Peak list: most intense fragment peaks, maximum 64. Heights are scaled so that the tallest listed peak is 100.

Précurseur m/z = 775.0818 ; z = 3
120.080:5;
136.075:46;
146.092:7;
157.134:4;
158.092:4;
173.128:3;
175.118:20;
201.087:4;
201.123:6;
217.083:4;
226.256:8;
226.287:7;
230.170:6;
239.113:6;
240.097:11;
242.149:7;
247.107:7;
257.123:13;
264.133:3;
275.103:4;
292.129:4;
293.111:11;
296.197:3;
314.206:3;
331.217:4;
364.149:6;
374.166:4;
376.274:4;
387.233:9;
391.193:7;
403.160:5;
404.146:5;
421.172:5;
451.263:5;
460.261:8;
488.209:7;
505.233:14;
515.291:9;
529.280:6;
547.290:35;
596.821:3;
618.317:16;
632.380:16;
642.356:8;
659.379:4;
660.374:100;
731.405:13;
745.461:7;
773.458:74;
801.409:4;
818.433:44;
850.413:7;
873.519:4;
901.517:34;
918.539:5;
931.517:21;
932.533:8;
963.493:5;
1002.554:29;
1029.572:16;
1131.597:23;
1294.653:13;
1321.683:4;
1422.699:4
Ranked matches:
* (+229.16)-TESLIQQYEAISLLNSER [0.99]
Mods: a TMT 6/10/11-plex tag on the N-terminus
Calculated monoisotopic mass: 2322.2270 Da
Intensity explained: 83%
Bonds covered: 16 of 17
Species: Homo sapiens
Interpreted peaks:
120.080:5 (unknown);
136.075:46 (immonium Y);
146.092:7 (unknown);
157.134:4 (unknown);
158.092:4 (y1-NH3);
173.128:3 (internal SL-CO);
175.118:20 (y1);
201.087:4 (internal EA);
201.123:6 (internal SL);
217.083:4 (internal ES);
226.256:8 (unknown);
226.287:7 (unknown);
230.170:6 (cleaved tag);
239.113:6 (unknown);
240.097:11 (unknown);
242.149:7 (internal IQ);
247.107:7 (unknown);
257.123:13 (internal QQ);
264.133:3 (internal QY-CO);
275.103:4 (internal YE-H2O);
292.129:4 (internal QY);
293.111:11 (internal YE);
296.197:3 (internal SLI-H2O);
314.206:3 (internal SLI);
331.217:4 (b1);
364.149:6 (internal YEA);
374.166:4 (y3-NH3);
376.274:4 (unknown);
387.233:9 (unknown);
391.193:7 (y3);
403.160:5 (internal QYE-H2O);
404.146:5 (unknown);
421.172:5 (internal QYE);
451.263:5 (unknown);
460.261:8 (b2);
488.209:7 (y4-NH3);
505.233:14 (y4);
515.291:9 (unknown);
529.280:6 (b3-H2O);
547.290:35 (b3);
596.821:3 (unknown);
618.317:16 (y5);
632.380:16 (a4);
642.356:8 (unknown);
659.379:4 (unknown);
660.374:100 (b4);
731.405:13 (y6);
745.461:7 (a5);
773.458:74 (b5);
801.409:4 (y7-NH3);
818.433:44 (y7);
850.413:7 (unknown);
873.519:4 (a6);
901.517:34 (b6);
918.539:5 (unknown);
931.517:21 (y8);
932.533:8 (unknown);
963.493:5 (unknown);
1002.554:29 (y9);
1029.572:16 (b7);
1131.597:23 (y10);
1294.653:13 (y11);
1321.683:4 (b9);
1422.699:4 (unknown)

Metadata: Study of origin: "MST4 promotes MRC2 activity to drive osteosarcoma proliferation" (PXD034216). The sample was obtained from Homo sapiens. Recorded for this sample: strain: SaOS-2; material: osteosarcoma cells; tmt mix: MST4 overexpression and empty vector control, three replicates each. Proteolysis: trypsin. Fragmentation was carried out by HCD, with Orbitrap Fusion as the instrument.